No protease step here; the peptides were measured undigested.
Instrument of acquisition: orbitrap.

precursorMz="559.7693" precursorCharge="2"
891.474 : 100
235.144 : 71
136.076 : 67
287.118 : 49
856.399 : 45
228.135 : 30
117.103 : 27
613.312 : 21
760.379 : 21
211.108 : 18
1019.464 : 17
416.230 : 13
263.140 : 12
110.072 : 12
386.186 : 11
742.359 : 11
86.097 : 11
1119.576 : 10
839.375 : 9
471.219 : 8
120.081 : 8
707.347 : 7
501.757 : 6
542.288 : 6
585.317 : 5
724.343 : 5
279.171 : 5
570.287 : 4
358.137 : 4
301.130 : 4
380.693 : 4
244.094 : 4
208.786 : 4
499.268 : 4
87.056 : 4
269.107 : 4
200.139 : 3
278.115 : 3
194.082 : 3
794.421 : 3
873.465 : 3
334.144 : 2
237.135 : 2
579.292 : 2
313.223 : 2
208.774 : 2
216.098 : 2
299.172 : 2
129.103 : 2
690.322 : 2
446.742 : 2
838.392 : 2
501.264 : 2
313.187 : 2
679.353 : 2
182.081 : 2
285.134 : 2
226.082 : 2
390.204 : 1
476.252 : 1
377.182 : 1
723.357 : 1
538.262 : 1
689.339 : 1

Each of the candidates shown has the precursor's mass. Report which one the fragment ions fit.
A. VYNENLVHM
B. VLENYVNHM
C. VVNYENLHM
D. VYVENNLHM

VYNENLVHM, option A. Matched ions (b and y): 9 for A, 2 for B, 4 for C and 4 for D.

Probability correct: 99%
Interpreted peaks:
86.097  L/I immonium
87.056  N immonium
110.072  H immonium
136.076  Y immonium
200.139  internal NL-CO
216.098  internal NE-CO
226.082  internal NE-H2O
228.135  internal NL
235.144  a2
237.135  internal VH
244.094  internal NE
263.140  b2
269.107  y2-H2O
278.115  internal YN
287.118  y2
358.137  internal NEN
377.182  b3
386.186  y3
471.219  internal NENL
499.268  y4
613.312  y5
724.343  y6-H2O
742.359  y6
838.392  y7-H2O
839.375  y7-NH3
856.399  y7
1019.464  y8